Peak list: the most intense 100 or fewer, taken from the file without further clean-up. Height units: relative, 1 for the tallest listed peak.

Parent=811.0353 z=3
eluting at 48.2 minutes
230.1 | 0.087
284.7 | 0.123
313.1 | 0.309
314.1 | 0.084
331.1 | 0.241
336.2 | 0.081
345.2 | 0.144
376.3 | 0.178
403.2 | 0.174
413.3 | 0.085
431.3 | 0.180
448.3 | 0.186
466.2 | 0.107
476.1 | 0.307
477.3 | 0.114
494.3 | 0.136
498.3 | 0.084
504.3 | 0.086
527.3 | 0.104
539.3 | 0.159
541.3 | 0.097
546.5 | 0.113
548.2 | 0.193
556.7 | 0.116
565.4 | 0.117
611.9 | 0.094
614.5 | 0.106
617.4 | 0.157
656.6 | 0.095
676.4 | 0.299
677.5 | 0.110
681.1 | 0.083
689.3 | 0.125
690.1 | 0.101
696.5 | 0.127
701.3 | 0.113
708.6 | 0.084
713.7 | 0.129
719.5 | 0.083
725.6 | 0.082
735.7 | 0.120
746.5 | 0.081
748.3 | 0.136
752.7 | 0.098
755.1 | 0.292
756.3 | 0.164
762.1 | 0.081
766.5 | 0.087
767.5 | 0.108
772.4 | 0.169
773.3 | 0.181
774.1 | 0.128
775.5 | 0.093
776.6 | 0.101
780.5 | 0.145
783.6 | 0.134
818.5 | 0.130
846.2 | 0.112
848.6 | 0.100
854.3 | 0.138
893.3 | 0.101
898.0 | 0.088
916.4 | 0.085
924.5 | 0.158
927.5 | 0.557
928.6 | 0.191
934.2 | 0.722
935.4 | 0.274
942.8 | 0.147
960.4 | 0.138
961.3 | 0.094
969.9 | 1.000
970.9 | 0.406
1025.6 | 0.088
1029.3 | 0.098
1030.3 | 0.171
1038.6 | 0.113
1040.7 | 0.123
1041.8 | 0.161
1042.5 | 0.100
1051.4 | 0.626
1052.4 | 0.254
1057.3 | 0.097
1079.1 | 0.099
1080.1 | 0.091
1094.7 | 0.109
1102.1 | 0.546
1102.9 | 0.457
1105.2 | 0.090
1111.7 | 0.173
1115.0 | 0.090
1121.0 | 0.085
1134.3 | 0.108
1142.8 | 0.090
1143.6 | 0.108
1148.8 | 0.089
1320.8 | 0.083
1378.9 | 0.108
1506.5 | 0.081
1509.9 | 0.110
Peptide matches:
1. (+57.02)-GDTYAC(+57.02)VVMHEALHNHYTQK | leaning, 65%
2. GD(+57.02)TYAC(+57.02)VVMHEALHNHYTQK | doubtful, 5%
Positional isomers that this scan does not fully resolve.
Fragment matches (first sequence):
m/z 230.1: b2+
m/z 313.1: b3-H2O+
m/z 331.1: b3+
m/z 376.3: y3+
m/z 494.3: b4+
m/z 539.3: y4+
m/z 565.4: b5+
m/z 676.4: y5+
m/z 677.5: y5+ iso1
m/z 689.3: y11++
m/z 696.5: b12++
m/z 755.1: y12++
m/z 854.3: y14++
m/z 927.5: y7+
m/z 928.6: y7+ iso1
m/z 934.2: y15++
m/z 969.9: y16++
m/z 1040.7: y8+
m/z 1051.4: y17++
m/z 1079.1: b18++
m/z 1111.7: y9+

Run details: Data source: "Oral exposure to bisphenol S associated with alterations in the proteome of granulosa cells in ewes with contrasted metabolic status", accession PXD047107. The sample material stems from Ovis aries. Experimental condition: strain: Ile-de-France; material: granulosa cells from preovulatory follicles; fraction: gel band 3. Enzyme used for proteolysis: trypsin. Instrument for these spectra: LTQ Orbitrap Velos. Low-resolution MS/MS; allow 0.5 m/z on fragment masses.